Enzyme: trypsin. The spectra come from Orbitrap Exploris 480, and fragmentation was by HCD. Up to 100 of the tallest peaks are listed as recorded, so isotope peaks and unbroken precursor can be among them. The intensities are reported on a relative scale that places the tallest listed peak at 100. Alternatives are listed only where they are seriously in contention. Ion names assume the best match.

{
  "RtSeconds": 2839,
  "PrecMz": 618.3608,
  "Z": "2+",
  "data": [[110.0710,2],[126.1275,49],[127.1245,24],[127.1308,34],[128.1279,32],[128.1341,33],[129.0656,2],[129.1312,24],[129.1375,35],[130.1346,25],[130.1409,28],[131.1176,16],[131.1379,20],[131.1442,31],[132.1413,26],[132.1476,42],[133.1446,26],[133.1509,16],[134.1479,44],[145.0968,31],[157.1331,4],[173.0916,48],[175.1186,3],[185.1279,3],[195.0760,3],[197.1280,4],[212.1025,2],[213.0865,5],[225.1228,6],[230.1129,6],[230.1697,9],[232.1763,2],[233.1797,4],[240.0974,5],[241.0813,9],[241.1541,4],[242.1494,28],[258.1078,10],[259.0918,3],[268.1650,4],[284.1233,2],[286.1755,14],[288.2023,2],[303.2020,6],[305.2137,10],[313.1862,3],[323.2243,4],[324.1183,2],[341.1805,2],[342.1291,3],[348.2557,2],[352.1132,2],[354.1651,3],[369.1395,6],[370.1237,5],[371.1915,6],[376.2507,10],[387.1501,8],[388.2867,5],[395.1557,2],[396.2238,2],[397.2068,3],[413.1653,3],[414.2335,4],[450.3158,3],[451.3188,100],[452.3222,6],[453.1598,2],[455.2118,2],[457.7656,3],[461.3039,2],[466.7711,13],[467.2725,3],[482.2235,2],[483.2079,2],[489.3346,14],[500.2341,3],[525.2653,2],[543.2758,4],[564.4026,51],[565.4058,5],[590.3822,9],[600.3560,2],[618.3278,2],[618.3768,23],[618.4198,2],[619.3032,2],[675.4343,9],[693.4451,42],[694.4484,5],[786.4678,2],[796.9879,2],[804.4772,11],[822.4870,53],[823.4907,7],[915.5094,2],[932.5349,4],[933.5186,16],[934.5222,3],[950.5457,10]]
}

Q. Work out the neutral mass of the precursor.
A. Result 1234.707 Da; calc: (m/z − 1.00728) × 2.

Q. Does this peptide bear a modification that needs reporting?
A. Yes. Reportable: a TMTpro tag on K8.

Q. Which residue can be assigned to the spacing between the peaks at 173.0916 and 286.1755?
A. Gap of 113.0839 observed, consistent with residue mass 113.0841 for leucine or isoleucine (L/I).

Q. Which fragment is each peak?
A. 451.32 = y1 +K[TMTpro] | 564.40 = y2 +I | 693.45 = y3 +E | 822.49 = y4 +E | 950.55 = y5 +Q | 173.09 = b2 +TA | 286.18 = b3 +L | 414.23 = b4 +Q | 543.28 = b5 +E | 675.43 = y3-H2O | 804.48 = y4-H2O | 932.53 = y5-H2O | 933.52 = y5-NH3 | 466.77 = y5-H2O++ | 268.17 = b3-H2O | 396.22 = b4-H2O | 397.21 = b4-NH3 | 525.27 = b5-H2O | 145.10 = a2 | 157.13 = internal-AL-CO | 185.13 = internal-AL | 230.11 = internal-QE-CO | 240.10 = internal-QE-H2O | 241.08 = internal-EE-H2O | 242.15 = internal-LQ | 258.11 = internal-QE | 259.09 = internal-EE | 313.19 = internal-ALQ | 369.14 = internal-QEE-H2O | 371.19 = internal-LQE | 387.15 = internal-QEE | 500.23 = internal-LQEE | 305.21 = tag ion | 126.13 = tag reporter | 127.12 = tag reporter | 127.13 = tag reporter | 128.13 = tag reporter | 128.13 = tag reporter | 129.13 = tag reporter | 129.14 = tag reporter | 130.13 = tag reporter | 130.14 = tag reporter | 131.14 = tag reporter | 131.14 = tag reporter | 132.14 = tag reporter | 132.15 = tag reporter | 133.14 = tag reporter | 133.15 = tag reporter | 134.15 = tag reporter | 452.32 = y1 M+1 | 467.27 = y5-H2O++ M+1 | 565.41 = y2 M+1 | 694.45 = y3 M+1 | 823.49 = y4 M+1 | 934.52 = y5-NH3 M+1

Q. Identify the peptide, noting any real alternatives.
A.
#1 TALQEEIK[TMTpro] (prob. 0.99)

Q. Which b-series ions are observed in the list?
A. b2, b3, b4 and b5.